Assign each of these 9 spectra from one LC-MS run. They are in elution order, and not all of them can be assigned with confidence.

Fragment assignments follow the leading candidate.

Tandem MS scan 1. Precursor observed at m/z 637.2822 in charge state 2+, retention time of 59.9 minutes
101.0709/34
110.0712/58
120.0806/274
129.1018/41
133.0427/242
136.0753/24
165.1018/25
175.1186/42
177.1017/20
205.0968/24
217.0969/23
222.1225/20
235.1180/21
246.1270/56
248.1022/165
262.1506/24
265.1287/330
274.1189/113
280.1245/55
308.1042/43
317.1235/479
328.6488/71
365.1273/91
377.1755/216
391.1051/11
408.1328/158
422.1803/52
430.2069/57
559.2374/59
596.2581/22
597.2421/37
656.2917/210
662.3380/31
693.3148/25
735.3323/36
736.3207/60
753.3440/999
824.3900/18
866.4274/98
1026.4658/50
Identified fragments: 175.1186 (y1) | 262.1506 (y2) | 422.1803 (y3) | 559.2374 (y4) | 656.2917 (y5) | 328.6488 (y5++) | 753.3440 (y6) | 377.1755 (y6++) | 866.4274 (y7) | 1026.4658 (y8) | 248.1022 (b2) | 408.1328 (b3) | 735.3323 (y6-H2O) | 736.3207 (y6-NH3) | 235.1180 (int PH) | 246.1270 (int C(cam)L-CO) | 274.1189 (int C(cam)L) | 308.1042 (int FC(cam)) | 110.0712 (imm. H) | 120.0806 (imm. F) | 133.0427 (imm. C(cam))
Sequences that fit:
* (carb)-GFC(cam)LPPHC(cam)SR, 99%
Elemental formula: C53H80N18O15S2
Intensity explained: 69%
Cleavages seen: 8 of 9
From protein: Creatine kinase B-type (CKB, P12277)

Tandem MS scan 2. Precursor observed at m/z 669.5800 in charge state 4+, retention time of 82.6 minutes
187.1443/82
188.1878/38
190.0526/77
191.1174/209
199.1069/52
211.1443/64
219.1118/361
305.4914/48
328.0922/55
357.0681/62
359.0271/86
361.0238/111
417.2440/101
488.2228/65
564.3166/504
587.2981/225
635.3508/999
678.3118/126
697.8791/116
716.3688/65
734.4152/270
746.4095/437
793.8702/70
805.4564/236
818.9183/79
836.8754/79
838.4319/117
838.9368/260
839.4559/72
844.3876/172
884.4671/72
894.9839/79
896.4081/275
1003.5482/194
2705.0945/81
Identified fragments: 417.2440 (y3) | 564.3166 (y4) | 635.3508 (y5) | 734.4152 (y6) | 805.4564 (y7) | 1003.5482 (y9) | 488.2228 (b4) | 587.2981 (b5) | 844.3876 (b7) | 678.3118 (b11++) | 836.8754 (b14++) | 191.1174 (int AF-CO) | 199.1069 (int PT) | 219.1118 (int AF)
Sequences that fit:
* MREAVQEMKDHMVSPTAVAFLER, 90%
Elemental formula: C114H187N33O35S3
Intensity explained: 61%
Cleavages seen: 10 of 22
From protein: Syntaxin-10 (STX10, O60499)

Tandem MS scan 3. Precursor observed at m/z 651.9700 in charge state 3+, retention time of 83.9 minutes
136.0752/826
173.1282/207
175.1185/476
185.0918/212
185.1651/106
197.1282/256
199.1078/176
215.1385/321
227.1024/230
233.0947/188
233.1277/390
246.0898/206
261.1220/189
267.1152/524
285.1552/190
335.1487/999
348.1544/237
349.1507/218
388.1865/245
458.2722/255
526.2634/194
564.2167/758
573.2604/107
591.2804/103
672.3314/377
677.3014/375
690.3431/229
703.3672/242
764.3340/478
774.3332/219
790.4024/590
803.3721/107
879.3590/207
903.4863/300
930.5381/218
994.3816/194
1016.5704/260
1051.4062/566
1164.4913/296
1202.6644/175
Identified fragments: 175.1185 (y1) | 335.1487 (y2) | 564.2167 (y4) | 677.3014 (y5) | 764.3340 (y6) | 879.3590 (y7) | 994.3816 (y8) | 1051.4062 (y9) | 1164.4913 (y10) | 591.2804 (b5) | 690.3431 (b6) | 388.1865 (b3-H2O) | 573.2604 (b5-H2O) | 672.3314 (b6-H2O) | 215.1385 (a2) | 285.1552 (int ANV) | 349.1507 (int YAN) | 136.0752 (imm. Y)
Sequences that fit:
* ELYANVVLGDDSLNDC(cam)R isolated at M+1, 90%
Elemental formula: C81H129N23O31S
Intensity explained: 56%
Cleavages seen: 11 of 16
From protein: E3 ubiquitin-protein ligase UHRF1 (UHRF1, Q96T88)

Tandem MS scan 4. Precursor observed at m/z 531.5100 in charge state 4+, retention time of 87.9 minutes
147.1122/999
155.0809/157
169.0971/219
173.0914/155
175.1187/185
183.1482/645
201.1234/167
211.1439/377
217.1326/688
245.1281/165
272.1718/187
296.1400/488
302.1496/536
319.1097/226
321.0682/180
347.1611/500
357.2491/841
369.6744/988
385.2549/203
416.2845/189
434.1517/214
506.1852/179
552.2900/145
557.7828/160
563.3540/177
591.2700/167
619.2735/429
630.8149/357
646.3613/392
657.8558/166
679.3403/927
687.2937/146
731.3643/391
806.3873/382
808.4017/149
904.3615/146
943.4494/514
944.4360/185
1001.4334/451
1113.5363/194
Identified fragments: 147.1122 (y1) | 357.2491 (y3) | 646.3613 (y6) | 806.3873 (y7) | 943.4494 (y8) | 630.8149 (y11++) | 679.3403 (y12++) | 506.1852 (b4) | 619.2735 (b5) | 169.0971 (b2-NH3) | 591.2700 (a5) | 302.1496 (int PFG) | 319.1097 (int C(cam)TG) | 434.1517 (int C(cam)C(cam)L) | 552.2900 (int PFGLH)
Sequences that fit:
* GKC(cam)C(cam)LFPFGLHC(cam)TGMPIK, 90%
Elemental formula: C94H147N25O23S4
Intensity explained: 47%
Cleavages seen: 9 of 17
From protein: Leucine--tRNA ligase, cytoplasmic (LARS1, Q9P2J5)

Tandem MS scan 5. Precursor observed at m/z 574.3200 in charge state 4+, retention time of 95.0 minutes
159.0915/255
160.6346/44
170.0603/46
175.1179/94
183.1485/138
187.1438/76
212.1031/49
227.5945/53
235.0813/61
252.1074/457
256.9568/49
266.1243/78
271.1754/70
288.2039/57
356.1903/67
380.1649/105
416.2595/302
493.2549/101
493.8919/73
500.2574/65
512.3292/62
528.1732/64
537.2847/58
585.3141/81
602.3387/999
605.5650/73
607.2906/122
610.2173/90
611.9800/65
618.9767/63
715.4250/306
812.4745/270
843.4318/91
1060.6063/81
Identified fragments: 175.1179 (y1) | 288.2039 (y2) | 416.2595 (y3) | 602.3387 (y4) | 715.4250 (y5) | 812.4745 (y6) | 252.1074 (b2) | 380.1649 (b3) | 493.2549 (b4) | 607.2906 (b5) | 271.1754 (y2-NH3) | 585.3141 (y4-NH3) | 235.0813 (b2-NH3) | 266.1243 (int HQ) | 356.1903 (int QLN) | 159.0915 (imm. W)
Sequences that fit:
* NHQLNVVIHQLN(deam)APLWQIR, 40%
* NHQLNVVIHQ(deam)LNAPLWQIR, 30%
* NHQLNVVIHQLNAPLWQIR isolated at M+1, 25%
From protein: OTU domain-containing protein 3 (OTUD3, Q5T2D3)

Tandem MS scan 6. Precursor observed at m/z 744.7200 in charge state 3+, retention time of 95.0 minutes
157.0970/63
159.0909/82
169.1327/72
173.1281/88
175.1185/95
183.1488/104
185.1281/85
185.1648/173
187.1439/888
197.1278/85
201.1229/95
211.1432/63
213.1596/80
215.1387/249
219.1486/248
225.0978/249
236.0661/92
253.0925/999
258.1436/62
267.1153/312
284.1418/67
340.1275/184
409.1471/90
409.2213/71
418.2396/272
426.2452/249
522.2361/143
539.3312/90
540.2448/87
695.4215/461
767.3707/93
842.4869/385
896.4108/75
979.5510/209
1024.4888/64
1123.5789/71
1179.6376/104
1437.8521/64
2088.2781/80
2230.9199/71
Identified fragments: 175.1185 (y1) | 426.2452 (y4) | 539.3312 (y5) | 695.4215 (y7) | 842.4869 (y8) | 979.5510 (y9) | 1179.6376 (y11) | 253.0925 (b2) | 340.1275 (b3) | 540.2448 (b5) | 1123.5789 (b11) | 409.2213 (y4-NH3) | 409.1471 (b4-H2O) | 522.2361 (b5-H2O) | 225.0978 (a2) | 157.0970 (int GV) | 173.1281 (int SL-CO) | 183.1488 (int LP-CO) | 185.1281 (int LA) | 185.1648 (int VL-CO) | 187.1439 (int TL-CO) | 197.1278 (int TL-H2O) | 201.1229 (int SL) | 211.1432 (int LP) | 213.1596 (int VL) | 215.1387 (int TL)
Sequences that fit:
* DHSSLLQGTLAEHFGVLPGPR isolated at M+1, 70%
* DHSSLLQ(deam)GTLAEHFGVLPGPR, 20%
A deamidated peptide is hard to tell from a heavier isotope of the unmodified one.
From protein: Regulation of nuclear pre-mRNA domain-containing protein 2 (RPRD2, Q5VT52)

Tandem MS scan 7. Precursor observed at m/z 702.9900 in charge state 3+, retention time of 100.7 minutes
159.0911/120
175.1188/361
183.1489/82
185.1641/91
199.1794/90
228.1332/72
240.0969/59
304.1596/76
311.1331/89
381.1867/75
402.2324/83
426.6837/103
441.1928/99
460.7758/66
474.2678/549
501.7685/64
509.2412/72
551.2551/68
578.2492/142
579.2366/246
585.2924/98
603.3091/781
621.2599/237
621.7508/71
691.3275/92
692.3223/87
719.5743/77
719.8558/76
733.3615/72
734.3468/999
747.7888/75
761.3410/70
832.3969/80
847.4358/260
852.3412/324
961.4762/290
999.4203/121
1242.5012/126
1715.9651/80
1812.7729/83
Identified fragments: 175.1188 (y1) | 304.1596 (y2) | 474.2678 (y4) | 603.3091 (y5) | 734.3468 (y6) | 847.4358 (y7) | 961.4762 (y8) | 585.2924 (y5-H2O) | 240.0969 (b2-NH3) | 311.1331 (b3-NH3) | 441.1928 (b4-H2O) | 578.2492 (b5-H2O) | 579.2366 (b5-NH3) | 691.3275 (b6-H2O) | 692.3223 (b6-NH3) | 852.3412 (b7-NH3) | 426.6837 (b7-NH3++) | 999.4203 (b8-NH3) | 1242.5012 (b10-NH3) | 621.2599 (b10-H2O++) | 621.7508 (b10-NH3++) | 228.1332 (int NL)
Sequences that fit:
* QQAMHLC(cam)FENLMEGIER isolated at M+1, 90%
Elemental formula: C88H140N26O28S3
Intensity explained: 79%
Cleavages seen: 7 of 16
From protein: Exportin-7 (XPO7, Q9UIA9)

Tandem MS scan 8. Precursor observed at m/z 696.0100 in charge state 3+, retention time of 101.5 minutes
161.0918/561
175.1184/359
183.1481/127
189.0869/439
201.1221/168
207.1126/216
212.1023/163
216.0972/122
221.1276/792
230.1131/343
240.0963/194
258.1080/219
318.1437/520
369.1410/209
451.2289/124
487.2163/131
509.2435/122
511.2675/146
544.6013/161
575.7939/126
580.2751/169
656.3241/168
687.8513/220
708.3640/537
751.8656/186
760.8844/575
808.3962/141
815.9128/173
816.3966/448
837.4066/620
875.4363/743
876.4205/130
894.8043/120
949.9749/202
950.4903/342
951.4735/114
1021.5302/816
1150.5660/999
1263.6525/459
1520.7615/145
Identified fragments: 175.1184 (y1) | 451.2289 (y3) | 580.2751 (y4) | 708.3640 (y5) | 837.4066 (y6) | 950.4903 (y7) | 1021.5302 (y8) | 511.2675 (y8++) | 1150.5660 (y9) | 575.7939 (y9++) | 1263.6525 (y10) | 1520.7615 (y12) | 760.8844 (y12++) | 875.4363 (y14++) | 189.0869 (b2) | 687.8513 (y11-NH3++) | 751.8656 (y12-H2O++) | 815.9128 (y13-H2O++) | 816.3966 (y13-NH3++) | 318.1437 (b3-H2O) | 161.0918 (a2) | 212.1023 (int TQ-H2O) | 230.1131 (int TQ) | 240.0963 (int QE-H2O) | 258.1080 (int QE) | 487.2163 (int TQEQ)
Sequences that fit:
* TSFTQEQIEALEKEFER isolated at M+1, 90%
Elemental formula: C91H141N23O33
Intensity explained: 78%
Cleavages seen: 12 of 16
From protein: Paired box protein Pax-6 (PAX6, P26367)

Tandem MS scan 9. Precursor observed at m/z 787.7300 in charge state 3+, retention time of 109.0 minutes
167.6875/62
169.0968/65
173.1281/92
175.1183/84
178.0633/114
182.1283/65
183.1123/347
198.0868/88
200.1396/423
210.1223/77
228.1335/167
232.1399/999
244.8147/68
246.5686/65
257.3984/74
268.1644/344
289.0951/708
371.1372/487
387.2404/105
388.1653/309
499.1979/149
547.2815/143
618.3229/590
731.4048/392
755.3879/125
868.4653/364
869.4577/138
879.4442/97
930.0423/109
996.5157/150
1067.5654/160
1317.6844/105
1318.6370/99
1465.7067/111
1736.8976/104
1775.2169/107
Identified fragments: 175.1183 (y1) | 232.1399 (y2) | 547.2815 (y5) | 618.3229 (y6) | 731.4048 (y7) | 868.4653 (y8) | 996.5157 (y9) | 1067.5654 (y10) | 228.1335 (b2) | 388.1653 (b3) | 210.1223 (b2-H2O) | 371.1372 (b3-NH3) | 499.1979 (b4-NH3) | 879.4442 (b8-NH3) | 200.1396 (a2) | 268.1644 (int LPG) | 289.0951 (int C(cam)Q)
Sequences that fit:
* QVC(cam)QLPGLFSYAQHIASIDGR isolated at M+1, 70%
* QVC(cam)Q(deam)LPGLFSYAQHIASIDGR, 20%
A deamidated peptide is hard to tell from a heavier isotope of the unmodified one.
From protein: Mitochondrial carrier homolog 2 (MTCH2, Q9Y6C9)

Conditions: Sample source (organism): Homo sapiens. Sample details: material: cultured cells; fraction: HILIC fraction 11. Digestion protease: trypsin. These are HCD spectra.